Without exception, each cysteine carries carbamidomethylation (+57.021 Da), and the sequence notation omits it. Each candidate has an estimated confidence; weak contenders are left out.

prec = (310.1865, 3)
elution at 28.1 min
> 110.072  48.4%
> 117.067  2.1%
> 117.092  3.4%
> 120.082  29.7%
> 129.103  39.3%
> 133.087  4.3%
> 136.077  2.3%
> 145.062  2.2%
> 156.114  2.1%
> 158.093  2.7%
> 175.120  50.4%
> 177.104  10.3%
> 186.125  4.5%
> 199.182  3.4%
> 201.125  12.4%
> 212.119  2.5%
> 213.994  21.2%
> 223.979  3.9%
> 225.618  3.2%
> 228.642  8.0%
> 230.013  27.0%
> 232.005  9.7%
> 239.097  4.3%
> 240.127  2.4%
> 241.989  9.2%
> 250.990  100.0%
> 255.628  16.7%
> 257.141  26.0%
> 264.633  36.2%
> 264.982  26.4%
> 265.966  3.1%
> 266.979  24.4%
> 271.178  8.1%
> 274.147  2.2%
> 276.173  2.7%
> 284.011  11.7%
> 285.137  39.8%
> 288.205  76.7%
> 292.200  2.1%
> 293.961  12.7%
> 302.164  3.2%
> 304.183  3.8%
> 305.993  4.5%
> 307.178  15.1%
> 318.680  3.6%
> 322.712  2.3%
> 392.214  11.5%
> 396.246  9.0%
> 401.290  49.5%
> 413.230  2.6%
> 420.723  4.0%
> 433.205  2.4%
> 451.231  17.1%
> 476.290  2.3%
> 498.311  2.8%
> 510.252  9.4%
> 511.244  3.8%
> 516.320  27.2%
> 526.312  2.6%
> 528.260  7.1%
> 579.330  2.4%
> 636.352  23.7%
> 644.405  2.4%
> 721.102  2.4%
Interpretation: HFKDLIR
Probability correct: 0.99
Monoisotopic mass: 927.5290 Da
Mass error: +9.3 ppm
Bonds covered: 6 of 6
Protein match: Dual E2 ubiquitin-conjugating enzyme/E3 ubiquitin-protein ligase BIRC6 (BIRC6, Q9NR09)
Protein positions: 2285-2291
Protein's organism: Homo sapiens
Neutral mass: 927.538 Da
Labelled peaks: 288.205 [y2], 175.120 [y1], 401.290 [y3], 110.072 [imm. H], 285.137 [b2], 264.633 [b4++], 120.082 [imm. F], 516.320 [y4], 257.141 [a2], 255.628 [b4-H2O++], 510.252 [b4-H2O], 396.246 [y6++], 271.178 [y2-NH3], 528.260 [b4], 304.183 [p-H2O+++], 498.311 [y4-H2O], 158.093 [y1-NH3], 276.173 [FK internal], 413.230 [b3], 322.712 [y5++]

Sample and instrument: The sample comes from Homo sapiens. Digest: trypsin. Fragmentation was done with HCD.